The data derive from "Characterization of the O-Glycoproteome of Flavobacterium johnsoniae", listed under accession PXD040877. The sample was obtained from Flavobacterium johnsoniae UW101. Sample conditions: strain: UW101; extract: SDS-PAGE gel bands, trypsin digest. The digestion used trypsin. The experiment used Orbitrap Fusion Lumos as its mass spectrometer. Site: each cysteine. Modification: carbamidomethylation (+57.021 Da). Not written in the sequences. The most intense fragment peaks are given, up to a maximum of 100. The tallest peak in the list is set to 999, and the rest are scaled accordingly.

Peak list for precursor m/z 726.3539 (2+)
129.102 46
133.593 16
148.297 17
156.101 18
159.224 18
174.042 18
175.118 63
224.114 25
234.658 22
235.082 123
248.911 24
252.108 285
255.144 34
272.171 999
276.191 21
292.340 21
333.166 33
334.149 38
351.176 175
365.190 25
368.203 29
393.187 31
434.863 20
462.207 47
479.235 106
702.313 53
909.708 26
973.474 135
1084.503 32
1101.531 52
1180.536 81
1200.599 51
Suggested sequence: NHVQPIGM[Dioxidation]GVDPR (outside chance)
Observed mass: 1450.693 Da
Annotation: {"y1": 175.118, "a2": 224.114, "b2-NH3": 235.082, "b2": 252.108, "y2-NH3": 255.144, "y2": 272.171, "b3-H2O": 333.166, "b3-NH3": 334.149, "b3": 351.176, "b7-NH3²⁺": 365.190, "b4-NH3": 462.207, "b4": 479.235, "y9": 973.474, "y10-NH3": 1084.503, "y10": 1101.531, "b11": 1180.536, "y11": 1200.599}